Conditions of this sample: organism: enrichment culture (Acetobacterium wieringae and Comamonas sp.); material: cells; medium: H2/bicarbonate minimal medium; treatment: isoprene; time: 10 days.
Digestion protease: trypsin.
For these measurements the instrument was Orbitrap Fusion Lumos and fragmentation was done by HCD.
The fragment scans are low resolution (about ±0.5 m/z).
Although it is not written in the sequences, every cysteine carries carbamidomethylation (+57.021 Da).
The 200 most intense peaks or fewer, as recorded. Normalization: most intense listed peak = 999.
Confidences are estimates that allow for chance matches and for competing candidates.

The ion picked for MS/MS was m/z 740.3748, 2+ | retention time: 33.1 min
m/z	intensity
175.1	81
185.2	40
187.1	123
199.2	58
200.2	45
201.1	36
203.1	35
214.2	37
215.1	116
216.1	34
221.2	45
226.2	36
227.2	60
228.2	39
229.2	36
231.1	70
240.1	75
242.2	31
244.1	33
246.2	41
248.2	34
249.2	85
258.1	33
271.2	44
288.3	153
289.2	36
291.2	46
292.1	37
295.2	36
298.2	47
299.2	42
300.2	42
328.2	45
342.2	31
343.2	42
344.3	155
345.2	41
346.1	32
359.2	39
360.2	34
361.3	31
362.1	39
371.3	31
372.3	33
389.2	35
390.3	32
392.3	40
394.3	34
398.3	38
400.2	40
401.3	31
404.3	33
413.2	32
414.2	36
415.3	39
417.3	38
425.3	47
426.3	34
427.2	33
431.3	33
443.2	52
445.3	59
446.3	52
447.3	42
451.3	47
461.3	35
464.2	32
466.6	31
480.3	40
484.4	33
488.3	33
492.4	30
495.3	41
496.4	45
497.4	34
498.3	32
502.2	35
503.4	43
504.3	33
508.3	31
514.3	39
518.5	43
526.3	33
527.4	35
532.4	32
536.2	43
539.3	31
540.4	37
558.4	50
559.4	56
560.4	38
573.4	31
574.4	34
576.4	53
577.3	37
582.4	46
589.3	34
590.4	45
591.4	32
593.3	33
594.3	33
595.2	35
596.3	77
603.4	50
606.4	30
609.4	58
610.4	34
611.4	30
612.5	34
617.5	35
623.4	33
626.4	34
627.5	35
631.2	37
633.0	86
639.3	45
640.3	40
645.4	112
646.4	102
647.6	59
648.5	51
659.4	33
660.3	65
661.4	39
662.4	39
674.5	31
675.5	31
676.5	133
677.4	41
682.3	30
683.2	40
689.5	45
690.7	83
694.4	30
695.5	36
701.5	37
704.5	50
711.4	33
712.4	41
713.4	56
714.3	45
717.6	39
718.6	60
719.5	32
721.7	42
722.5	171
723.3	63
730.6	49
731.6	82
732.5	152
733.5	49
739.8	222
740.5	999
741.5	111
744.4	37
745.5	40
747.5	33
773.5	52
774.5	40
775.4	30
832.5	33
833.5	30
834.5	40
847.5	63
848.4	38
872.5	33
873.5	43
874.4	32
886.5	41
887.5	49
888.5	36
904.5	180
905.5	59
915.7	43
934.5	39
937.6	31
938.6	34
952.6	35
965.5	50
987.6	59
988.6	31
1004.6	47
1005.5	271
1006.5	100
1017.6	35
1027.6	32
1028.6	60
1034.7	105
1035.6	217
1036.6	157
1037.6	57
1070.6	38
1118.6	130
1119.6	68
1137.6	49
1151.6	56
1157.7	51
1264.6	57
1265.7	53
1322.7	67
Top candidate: FTIITGN[+0.9840]SAGNDIR, high; else FTIITGNSAGN[+0.9840]DIR, very low
PTMs: deamidation on N7 | Formula: C63H102N18O23 | Calculated mass: 1478.7365 Da | Mass error: -1.0 ppm | Matched intensity: 18% | Bonds covered: 10 of 13 | Measured neutral mass: 1478.735 Da | Order not shown by the fragments: F1-T2, G10-D12
Matched peaks (best match): 175.1 y1, 221.2 a2, 231.1 b2-H2O, 249.2 b2, 288.3 y2, 344.3 b3-H2O, 558.4 b5-H2O, 574.4 y5, 576.4 b5, 645.4 y6, 731.6 p-H2O++, 732.5 y7, 733.5 y7 isotope, 847.5 y8, 848.4 y8 isotope, 904.5 y9, 905.5 y9 isotope, 1005.5 y10, 1006.5 y10 isotope, 1118.6 y11, 1119.6 y11 isotope